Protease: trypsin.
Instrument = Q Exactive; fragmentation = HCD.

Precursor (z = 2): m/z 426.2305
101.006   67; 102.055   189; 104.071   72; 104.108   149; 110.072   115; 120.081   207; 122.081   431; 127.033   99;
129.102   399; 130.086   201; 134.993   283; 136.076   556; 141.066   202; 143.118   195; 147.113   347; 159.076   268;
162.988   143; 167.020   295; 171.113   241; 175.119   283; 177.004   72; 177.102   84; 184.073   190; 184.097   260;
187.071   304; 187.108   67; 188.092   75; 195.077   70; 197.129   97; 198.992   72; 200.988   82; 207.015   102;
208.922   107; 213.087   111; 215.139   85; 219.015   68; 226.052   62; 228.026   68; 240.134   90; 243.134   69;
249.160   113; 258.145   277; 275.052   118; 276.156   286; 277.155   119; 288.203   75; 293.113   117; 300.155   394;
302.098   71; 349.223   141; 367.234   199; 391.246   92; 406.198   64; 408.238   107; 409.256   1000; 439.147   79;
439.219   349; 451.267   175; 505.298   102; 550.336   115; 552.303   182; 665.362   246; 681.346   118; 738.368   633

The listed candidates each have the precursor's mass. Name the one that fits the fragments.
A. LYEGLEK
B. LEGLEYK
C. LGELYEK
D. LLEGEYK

Option C.

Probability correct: 0.99
Labelled peaks: 147.113 [y1], 276.156 [y2], 439.219 [y3], 552.303 [y4], 681.346 [y5], 738.368 [y6], 171.113 [b2], 300.155 [b3], 129.102 [y1-H2O], 130.086 [y1-NH3], 258.145 [y2-H2O], 143.118 [a2], 406.198 [internal-ELY], 102.055 [imm E], 136.076 [imm Y]